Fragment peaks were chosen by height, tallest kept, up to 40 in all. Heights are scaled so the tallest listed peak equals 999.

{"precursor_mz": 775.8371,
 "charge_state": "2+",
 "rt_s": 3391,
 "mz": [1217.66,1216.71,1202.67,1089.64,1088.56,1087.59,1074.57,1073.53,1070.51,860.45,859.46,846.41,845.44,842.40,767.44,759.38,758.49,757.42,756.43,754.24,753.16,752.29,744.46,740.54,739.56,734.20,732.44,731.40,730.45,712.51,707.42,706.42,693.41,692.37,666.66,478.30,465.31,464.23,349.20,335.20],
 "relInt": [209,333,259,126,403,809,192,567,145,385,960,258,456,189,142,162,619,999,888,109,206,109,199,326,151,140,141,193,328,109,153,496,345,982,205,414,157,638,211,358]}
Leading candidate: RGEQC(+71.04)VDIDEC(+57.02)R, 35%
Fragment assignments:
ion	m/z
y2	335.20
y3	464.23
y5	692.37
b6	744.46
b7	859.46
b9	1087.59
b10	1216.71
b7-NH3	842.40
b9-NH3	1070.51
y3 isotope	465.31
y5 isotope	693.41
b7 isotope	860.45
b9 isotope	1088.56
b10 isotope	1217.66

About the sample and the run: Sample origin: Homo sapiens. The sample was digested using trypsin. Ion dissociation was performed by CID. Fragment tolerance: 0.5 m/z.